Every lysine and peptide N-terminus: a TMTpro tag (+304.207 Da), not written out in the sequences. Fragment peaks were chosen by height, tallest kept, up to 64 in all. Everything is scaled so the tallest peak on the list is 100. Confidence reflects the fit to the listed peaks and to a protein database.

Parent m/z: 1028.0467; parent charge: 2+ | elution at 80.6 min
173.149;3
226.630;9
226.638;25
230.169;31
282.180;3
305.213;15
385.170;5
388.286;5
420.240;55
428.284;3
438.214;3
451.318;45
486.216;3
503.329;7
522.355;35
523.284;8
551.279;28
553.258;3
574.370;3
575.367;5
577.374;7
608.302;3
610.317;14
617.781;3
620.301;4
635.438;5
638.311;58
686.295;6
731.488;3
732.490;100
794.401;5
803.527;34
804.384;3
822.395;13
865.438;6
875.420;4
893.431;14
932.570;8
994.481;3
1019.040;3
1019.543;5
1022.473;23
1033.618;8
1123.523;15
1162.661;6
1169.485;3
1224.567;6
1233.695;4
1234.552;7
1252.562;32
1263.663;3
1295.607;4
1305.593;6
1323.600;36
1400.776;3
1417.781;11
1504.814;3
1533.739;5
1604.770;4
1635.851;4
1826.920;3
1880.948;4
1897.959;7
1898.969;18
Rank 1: DMSPSAETEAPLAK [99%]
Chemical formula: C76[13C]14H149N17[15N]4O30S; Intensity explained: 80%; Bonds covered: 12 of 13; From protein: Microtubule-associated protein 4 (Map4, P27546); Protein's organism: Mus musculus; Neutral mass: 2054.079 Da; Order not shown by the fragments: P4-S5
Ions assigned:
internal APL 282.180
intact tag 305.213
internal PSAE 385.170
b1 420.240
y1 451.318
internal PSAET 486.216
y2 522.355
a2 523.284
b2 551.279
a3 610.317
b3-H2O 620.301
y3 635.438
b3 638.311
y4 732.490
a5 794.401
y5 803.527
b5-H2O 804.384
b5 822.395
a6 865.438
b6-H2O 875.420
b6 893.431
y6 932.570
a7 994.481
precursor-H2O^2+ 1019.040
precursor-H2O^2+ M+1 1019.543
b7 1022.473
y7 1033.618
b8 1123.523
y8 1162.661
a9 1224.567
y9 1233.695
b9-H2O 1234.552
b9 1252.562
a10 1295.607
b10-H2O 1305.593
b10 1323.600
y11 1417.781
y12 1504.814
b12 1533.739
b13 1604.770
y13 1635.851

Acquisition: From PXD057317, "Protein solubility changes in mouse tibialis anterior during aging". Sample species: Mus musculus. Recorded for this sample: material: tibialis anterior muscle; fraction: 54. For digestion, trypsin was used. Spectra from Orbitrap Exploris 480, fragmentation method HCD.